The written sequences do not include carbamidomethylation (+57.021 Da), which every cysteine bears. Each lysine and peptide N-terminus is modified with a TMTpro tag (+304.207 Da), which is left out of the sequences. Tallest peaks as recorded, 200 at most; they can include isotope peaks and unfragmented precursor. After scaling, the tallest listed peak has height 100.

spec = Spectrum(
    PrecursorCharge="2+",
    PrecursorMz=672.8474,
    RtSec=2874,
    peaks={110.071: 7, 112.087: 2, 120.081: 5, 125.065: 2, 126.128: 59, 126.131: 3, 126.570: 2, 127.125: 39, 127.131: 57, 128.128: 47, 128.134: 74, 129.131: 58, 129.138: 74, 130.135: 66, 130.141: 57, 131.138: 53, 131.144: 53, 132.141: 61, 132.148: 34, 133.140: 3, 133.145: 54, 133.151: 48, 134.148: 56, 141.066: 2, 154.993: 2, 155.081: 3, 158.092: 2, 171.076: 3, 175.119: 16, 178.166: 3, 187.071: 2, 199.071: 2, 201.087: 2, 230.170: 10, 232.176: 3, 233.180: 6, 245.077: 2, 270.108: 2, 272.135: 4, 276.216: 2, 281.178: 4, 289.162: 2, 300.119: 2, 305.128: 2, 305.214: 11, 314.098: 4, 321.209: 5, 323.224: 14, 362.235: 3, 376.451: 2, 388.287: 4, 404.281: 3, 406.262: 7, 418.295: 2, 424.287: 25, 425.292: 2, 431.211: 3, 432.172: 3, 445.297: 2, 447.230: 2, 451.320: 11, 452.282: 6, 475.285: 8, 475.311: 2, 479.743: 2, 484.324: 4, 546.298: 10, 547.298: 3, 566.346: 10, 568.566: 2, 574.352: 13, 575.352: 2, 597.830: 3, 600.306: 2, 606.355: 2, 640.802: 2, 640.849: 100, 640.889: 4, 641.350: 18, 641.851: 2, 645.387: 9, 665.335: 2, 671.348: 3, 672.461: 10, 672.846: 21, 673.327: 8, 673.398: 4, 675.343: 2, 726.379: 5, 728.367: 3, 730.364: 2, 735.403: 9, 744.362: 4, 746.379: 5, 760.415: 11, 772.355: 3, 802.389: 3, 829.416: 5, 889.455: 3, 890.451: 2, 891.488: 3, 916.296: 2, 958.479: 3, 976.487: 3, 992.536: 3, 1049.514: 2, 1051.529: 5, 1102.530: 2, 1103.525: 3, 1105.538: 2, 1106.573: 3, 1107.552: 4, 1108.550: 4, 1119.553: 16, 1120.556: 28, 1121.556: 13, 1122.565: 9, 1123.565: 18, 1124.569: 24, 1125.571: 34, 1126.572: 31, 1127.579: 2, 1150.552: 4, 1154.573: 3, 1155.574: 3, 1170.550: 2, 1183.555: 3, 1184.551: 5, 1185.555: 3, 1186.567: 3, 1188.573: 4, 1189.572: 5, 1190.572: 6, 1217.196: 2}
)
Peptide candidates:
1) FM[Oxidation]AEVGTNR, probability 90%
Modified residues: oxidation on M2 | Precursor mass error: -1.9 ppm | Explained intensity: 70% | Bonds covered: 7 of 8 | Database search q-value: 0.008 | From protein: Signal transducer and activator of transcription 6 (STAT6, P42226) | Species: Homo sapiens | Observed mass: 1343.680 Da
Marked peaks:
mz,ion
640.849,prec-CH4SO^2
128.134,reporter
129.138,reporter
130.135,reporter
132.141,reporter
126.128,reporter
129.131,reporter
127.131,reporter
130.141,reporter
134.148,reporter
133.145,reporter
131.144,reporter
131.138,reporter
133.151,reporter
128.128,reporter
127.125,reporter
132.148,reporter
424.287,a(1)
672.846,prec^2
641.350,prec-CH4SO^2 M+1
175.119,y(1)
305.214,intact tag
546.298,y(5)
735.403,b(4)-CH4SO
452.282,b(1)
829.416,y(8)-CH4SO
120.081,imm(F)
746.379,y(7)
272.135,y(2)-NH3
891.488,b(6)-CH4SO
133.140,reporter
547.298,y(5) M+1
126.131,reporter
728.367,y(7)-H2O
1106.573,b(8)-CH4SO
992.536,b(7)-CH4SO
158.092,y(1)-NH3
289.162,y(2)
606.355,b(3)-CH4SO
641.851,prec-CH4SO^2 M+2
447.230,y(4)
425.292,a(1) M+1
675.343,y(6)
112.087,imm(R-NH3)

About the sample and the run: Sample source (organism): Homo sapiens. Cleaved with trypsin. Note that the data were acquired on Orbitrap Exploris 480 with HCD fragmentation.